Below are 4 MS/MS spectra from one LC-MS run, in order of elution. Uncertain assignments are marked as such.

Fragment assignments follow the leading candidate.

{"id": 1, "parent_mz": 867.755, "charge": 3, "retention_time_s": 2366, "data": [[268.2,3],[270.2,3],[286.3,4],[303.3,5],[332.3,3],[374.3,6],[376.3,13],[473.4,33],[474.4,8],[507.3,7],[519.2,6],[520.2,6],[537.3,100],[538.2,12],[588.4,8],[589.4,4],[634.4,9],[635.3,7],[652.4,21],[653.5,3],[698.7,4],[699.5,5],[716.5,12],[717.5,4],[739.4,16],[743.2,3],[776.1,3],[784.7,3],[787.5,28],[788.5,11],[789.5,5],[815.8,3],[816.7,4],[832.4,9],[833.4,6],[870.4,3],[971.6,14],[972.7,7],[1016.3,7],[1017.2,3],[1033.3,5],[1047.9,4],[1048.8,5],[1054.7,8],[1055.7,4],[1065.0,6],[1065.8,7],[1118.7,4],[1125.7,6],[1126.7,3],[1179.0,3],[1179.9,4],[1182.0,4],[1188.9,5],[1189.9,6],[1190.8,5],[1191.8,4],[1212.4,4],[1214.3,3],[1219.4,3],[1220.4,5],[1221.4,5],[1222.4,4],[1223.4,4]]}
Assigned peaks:
* 303.3 = y2
* 374.3 = y3
* 473.4 = y4
* 588.4 = y5
* 716.5 = y6
* 787.5 = y7
* 971.6 = y9
* 1118.7 = y10
* 376.3 = b1
* 1214.3 = b20 2+
* 286.3 = y2-NH3
* 474.4 = y4 13C
* 589.4 = y5 13C
* 717.5 = y6 13C
* 788.5 = y7 13C
* 972.7 = y9 13C
Hits:
1. (itraq8)-ADRDESSP(ox)YAAM(ox)LAAQDVAQR, probability 60%

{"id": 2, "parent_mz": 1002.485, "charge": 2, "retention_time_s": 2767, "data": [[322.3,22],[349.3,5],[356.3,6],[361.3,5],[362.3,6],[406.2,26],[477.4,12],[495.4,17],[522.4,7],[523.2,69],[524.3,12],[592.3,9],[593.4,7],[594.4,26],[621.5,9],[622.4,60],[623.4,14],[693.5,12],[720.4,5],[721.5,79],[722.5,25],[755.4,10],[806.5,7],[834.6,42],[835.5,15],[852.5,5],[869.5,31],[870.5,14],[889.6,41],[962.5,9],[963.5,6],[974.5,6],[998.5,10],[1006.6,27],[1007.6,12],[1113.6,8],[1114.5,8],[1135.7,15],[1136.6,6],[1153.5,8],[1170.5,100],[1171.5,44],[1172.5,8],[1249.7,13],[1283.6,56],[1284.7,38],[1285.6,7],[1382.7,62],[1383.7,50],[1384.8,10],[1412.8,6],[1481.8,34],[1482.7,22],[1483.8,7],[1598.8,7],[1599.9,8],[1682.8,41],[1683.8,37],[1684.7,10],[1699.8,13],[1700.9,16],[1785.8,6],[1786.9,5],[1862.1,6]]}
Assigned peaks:
* 349.3 = y3
* 406.2 = y4
* 592.3 = y6
* 755.4 = y7
* 869.5 = y8
* 998.5 = y9
* 1113.6 = y10
* 1170.5 = y11
* 1283.6 = y12
* 1382.7 = y13
* 1481.8 = y14
* 523.2 = b1
* 622.4 = b2
* 721.5 = b3
* 834.6 = b4
* 1006.6 = b6
* 1135.7 = b7
* 1249.7 = b8
* 1412.8 = b9
* 1598.8 = b11
* 852.5 = y8-NH3
* 1153.5 = y11-NH3
* 495.4 = a1
* 594.4 = a2
* 693.5 = a3
* 806.5 = a4
* 524.3 = b1 13C
* 623.4 = b2 13C
* 722.5 = b3 13C
* 835.5 = b4 13C
* 870.5 = y8 13C
* 1007.6 = b6 13C
* 1136.6 = b7 13C
* 1171.5 = y11 13C
* 1284.7 = y12 13C
* 1383.7 = y13 13C
* 1482.7 = y14 13C
* 1599.9 = b11 13C
Hits:
1. (itraq8)-W(diox)VVIGDENYGEGSSR, probability 90%
From protein: Aconitate hydratase, mitochondrial (Aco2, Q9ER34); Residues the ladder does not order: G10-E11, S13-R15

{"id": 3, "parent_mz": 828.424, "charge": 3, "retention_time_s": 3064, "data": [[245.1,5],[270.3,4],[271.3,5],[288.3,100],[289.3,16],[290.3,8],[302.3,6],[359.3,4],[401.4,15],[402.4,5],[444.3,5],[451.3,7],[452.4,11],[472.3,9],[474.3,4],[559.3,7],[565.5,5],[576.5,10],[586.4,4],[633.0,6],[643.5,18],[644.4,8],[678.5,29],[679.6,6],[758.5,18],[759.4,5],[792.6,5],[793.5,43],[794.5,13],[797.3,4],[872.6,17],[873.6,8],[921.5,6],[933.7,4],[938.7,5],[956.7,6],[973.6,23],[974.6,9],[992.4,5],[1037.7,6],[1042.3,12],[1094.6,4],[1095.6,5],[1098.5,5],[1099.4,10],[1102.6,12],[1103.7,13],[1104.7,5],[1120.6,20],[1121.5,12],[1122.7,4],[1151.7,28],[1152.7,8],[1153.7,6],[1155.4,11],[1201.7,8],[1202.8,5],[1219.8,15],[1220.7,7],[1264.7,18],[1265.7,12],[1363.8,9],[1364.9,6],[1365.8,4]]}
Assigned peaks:
* 288.3 = y2
* 401.4 = y3
* 472.3 = y4
* 586.4 = y5
* 643.5 = y6
* 758.5 = y7
* 872.6 = y8
* 973.6 = y9
* 1120.6 = y10
* 1219.8 = y11
* 1037.7 = b6
* 1094.6 = b7
* 1151.7 = b8
* 576.5 = b8 2+
* 1264.7 = b9
* 1363.8 = b10
* 1042.3 = b17 2+
* 1155.4 = b19 2+
* 270.3 = y2-H2O
* 271.3 = y2-NH3
* 956.7 = y9-NH3
* 1102.6 = y10-H2O
* 1201.7 = y11-H2O
* 402.4 = y3 13C
* 759.4 = y7 13C
* 873.6 = y8 13C
* 974.6 = y9 13C
* 1121.5 = y10 13C
* 1152.7 = b8 13C
* 1202.8 = y11-H2O 13C
* 1220.7 = y11 13C
* 1265.7 = b9 13C
* 1364.9 = b10 13C
Hits:
1. (itraq8)-MLLDPM(diox)GGIVM(ox)TNDGNAILR, probability 45%
2. (itraq8)-M(diox)LLDPMGGIVM(ox)TNDGNAILR, probability 40%
From protein: T-complex protein 1 subunit gamma (Cct3, Q6P502)

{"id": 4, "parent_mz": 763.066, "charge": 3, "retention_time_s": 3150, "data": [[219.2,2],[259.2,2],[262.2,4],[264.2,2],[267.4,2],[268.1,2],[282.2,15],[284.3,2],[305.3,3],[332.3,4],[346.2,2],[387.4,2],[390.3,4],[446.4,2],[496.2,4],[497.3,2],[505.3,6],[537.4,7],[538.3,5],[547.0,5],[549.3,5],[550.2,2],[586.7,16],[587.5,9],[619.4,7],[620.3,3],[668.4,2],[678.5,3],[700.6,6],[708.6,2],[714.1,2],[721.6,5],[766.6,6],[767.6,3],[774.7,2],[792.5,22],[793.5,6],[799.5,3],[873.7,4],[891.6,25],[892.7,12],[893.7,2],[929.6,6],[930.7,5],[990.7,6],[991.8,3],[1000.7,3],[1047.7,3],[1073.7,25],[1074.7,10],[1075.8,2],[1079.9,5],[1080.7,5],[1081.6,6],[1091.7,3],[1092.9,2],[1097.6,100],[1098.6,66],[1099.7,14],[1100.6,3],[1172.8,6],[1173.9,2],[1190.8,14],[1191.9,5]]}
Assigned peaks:
* 390.3 = y3
* 505.3 = y4
* 619.4 = y5
* 929.6 = y7
* 1097.6 = y9
* 549.3 = y9 2+
* 721.6 = b4
* 792.5 = b5
* 891.6 = b6
* 990.7 = b7
* 1091.7 = b8
* 1190.8 = b9
* 1073.7 = b8-H2O
* 1172.8 = b9-H2O
* 620.3 = y5 13C
* 793.5 = b5 13C
* 892.7 = b6 13C
* 930.7 = y7 13C
* 991.8 = b7 13C
* 1092.9 = b8 13C
* 1098.6 = y9 13C
* 1173.9 = b9-H2O 13C
* 1191.9 = b9 13C
Hits:
1. (itraq8)-TVTN(deam)AVVTVPAYFNDSQR, probability 95%
Residues the ladder does not order: T1-N4, P10-A11, Y12-F13, S16-R18

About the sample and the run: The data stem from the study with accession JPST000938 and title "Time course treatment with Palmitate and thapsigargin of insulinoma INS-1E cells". The sample originates from Rattus rattus. The sample: material: INS-1E insulinoma cells; strain: INS-1E. Digestion: trypsin. The measurements used LTQ Orbitrap Velos as the mass spectrometer and CID for fragmentation. Expect fragment mass errors of up to 0.5 m/z.